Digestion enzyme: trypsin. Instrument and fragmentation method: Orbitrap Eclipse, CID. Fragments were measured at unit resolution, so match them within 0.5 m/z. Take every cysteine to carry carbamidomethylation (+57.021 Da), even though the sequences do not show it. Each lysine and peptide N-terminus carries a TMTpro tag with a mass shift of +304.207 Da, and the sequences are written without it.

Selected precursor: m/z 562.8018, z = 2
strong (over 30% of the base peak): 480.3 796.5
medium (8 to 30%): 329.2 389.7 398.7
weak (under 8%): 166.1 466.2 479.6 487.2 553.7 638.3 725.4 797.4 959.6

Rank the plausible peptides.
GYISAYF, confident

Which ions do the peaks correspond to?
m/z 166.1: y1
m/z 329.2: y2
m/z 487.2: y4
m/z 553.7: precursor-H2O++
m/z 638.3: b3
m/z 725.4: b4
m/z 796.5: b5
m/z 797.4: b5 iso1
m/z 959.6: b6

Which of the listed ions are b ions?
b3, b4, b5 and b6.

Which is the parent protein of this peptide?
Chaperonin GroEL (groL, A0ABY3WTB7), residues 196 to 202 (other genes whose proteins hold it: 1).